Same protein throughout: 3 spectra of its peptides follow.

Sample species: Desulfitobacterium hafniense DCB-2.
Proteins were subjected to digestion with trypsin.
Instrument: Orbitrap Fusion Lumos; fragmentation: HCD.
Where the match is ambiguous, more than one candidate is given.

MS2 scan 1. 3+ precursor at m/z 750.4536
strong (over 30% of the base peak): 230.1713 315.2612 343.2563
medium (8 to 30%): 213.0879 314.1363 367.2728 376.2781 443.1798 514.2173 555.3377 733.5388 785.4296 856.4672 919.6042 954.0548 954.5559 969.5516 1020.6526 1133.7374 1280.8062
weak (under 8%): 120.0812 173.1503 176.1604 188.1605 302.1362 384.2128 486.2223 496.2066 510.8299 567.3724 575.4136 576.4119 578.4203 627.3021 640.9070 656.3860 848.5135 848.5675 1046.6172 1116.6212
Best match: (tmt)-IPDTEAIFITADK(tmt)K(tmt)
ID confidence: 99%
Peak labels:
m/z 120.0812: imm. F
m/z 213.0879: int. PD
m/z 230.1713: tag ion
m/z 302.1362: int. TEA
m/z 314.1363: int. PDT
m/z 315.2612: a1
m/z 343.2563: b1
m/z 367.2728: y2²⁺
m/z 376.2781: y1
m/z 443.1798: int. PDTE
m/z 510.8299: y5²⁺
m/z 514.2173: int. PDTEA
m/z 555.3377: b3
m/z 567.3724: y6²⁺
m/z 627.3021: int. PDTEAI
m/z 640.9070: y7²⁺
m/z 656.3860: b4
m/z 733.5388: y2
m/z 785.4296: b5
m/z 848.5675: y3
m/z 856.4672: b6
m/z 919.6042: y4
m/z 954.0548: y13²⁺
m/z 954.5559: y13²⁺ 13C
m/z 969.5516: b7
m/z 1020.6526: y5
m/z 1116.6212: b8
m/z 1133.7374: y6
m/z 1280.8062: y7

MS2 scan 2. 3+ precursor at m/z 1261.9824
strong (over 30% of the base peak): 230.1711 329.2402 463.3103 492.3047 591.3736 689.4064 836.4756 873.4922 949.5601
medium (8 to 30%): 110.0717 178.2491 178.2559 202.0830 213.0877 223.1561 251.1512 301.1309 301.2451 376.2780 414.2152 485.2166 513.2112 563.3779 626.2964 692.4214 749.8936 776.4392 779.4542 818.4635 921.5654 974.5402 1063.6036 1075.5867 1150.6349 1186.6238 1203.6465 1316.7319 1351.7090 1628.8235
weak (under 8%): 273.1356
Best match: (tmt)-VYVTSGINSSNFEITNPDYHLQTTPSPESK(tmt)
ID confidence: 99%
Peak labels:
m/z 110.0717: imm. H
m/z 202.0830: int. NS
m/z 213.0877: int. PD
m/z 223.1561: y2-H2O²⁺
m/z 230.1711: tag ion
m/z 251.1512: int. HL
m/z 273.1356: int. YH-CO
m/z 301.1309: int. YH
m/z 301.2451: a1
m/z 329.2402: b1
m/z 376.2780: y1
m/z 414.2152: int. YHL
m/z 463.3103: y2
m/z 492.3047: b2
m/z 513.2112: int. PDYH
m/z 563.3779: a3
m/z 591.3736: b3
m/z 626.2964: int. PDYHL
m/z 689.4064: y4
m/z 692.4214: b4
m/z 776.4392: y5
m/z 779.4542: b5
m/z 818.4635: b6-H2O
m/z 836.4756: b6
m/z 873.4922: y6
m/z 921.5654: a7
m/z 949.5601: b7
m/z 974.5402: y7
m/z 1063.6036: b8
m/z 1075.5867: y8
m/z 1150.6349: b9
m/z 1186.6238: y9-NH3
m/z 1203.6465: y9
m/z 1316.7319: y10
m/z 1351.7090: b11

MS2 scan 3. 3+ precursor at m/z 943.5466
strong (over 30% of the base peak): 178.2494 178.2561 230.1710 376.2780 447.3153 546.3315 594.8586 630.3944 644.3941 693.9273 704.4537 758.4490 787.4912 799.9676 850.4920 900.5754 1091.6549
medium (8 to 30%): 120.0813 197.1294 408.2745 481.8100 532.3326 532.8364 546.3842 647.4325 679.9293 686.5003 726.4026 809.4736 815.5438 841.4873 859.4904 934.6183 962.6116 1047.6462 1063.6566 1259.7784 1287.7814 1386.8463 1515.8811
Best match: (tmt)-VK(tmt)EFEPVVETTFLM(ox)GTVAK(tmt)
ID confidence: 99%
Peak labels:
m/z 120.0813: imm. F
m/z 197.1294: int. PV
m/z 230.1710: tag ion
m/z 376.2780: y1
m/z 408.2745: b3²⁺
m/z 447.3153: y2
m/z 481.8100: b4²⁺
m/z 546.3315: b5²⁺
m/z 546.3842: y3
m/z 594.8586: b6²⁺
m/z 644.3941: b7²⁺
m/z 647.4325: y4
m/z 686.5003: b2
m/z 693.9273: b8²⁺
m/z 704.4537: y5
m/z 758.4490: b9²⁺
m/z 787.4912: y6-CH4SO
m/z 799.9676: b10-H2O²⁺
m/z 815.5438: b3
m/z 850.4920: b11-H2O²⁺
m/z 859.4904: b11²⁺
m/z 900.5754: y7-CH4SO
m/z 934.6183: a4
m/z 962.6116: b4
m/z 1047.6462: y8-CH4SO
m/z 1063.6566: a5
m/z 1091.6549: b5
m/z 1259.7784: a7
m/z 1287.7814: b7
m/z 1386.8463: b8
m/z 1515.8811: b9

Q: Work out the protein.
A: FAD:protein FMN transferase (Dhaf_1504, B8FP31).

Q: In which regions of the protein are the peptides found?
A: VKEFEPVVETTFLMGTVAK (36-54), IPDTEAIFITADKK (323-336), VYVTSGINSSNFEITNPDYHLQTTPSPESK (337-366).

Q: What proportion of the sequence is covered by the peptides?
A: 63 of 366 residues covered (17%).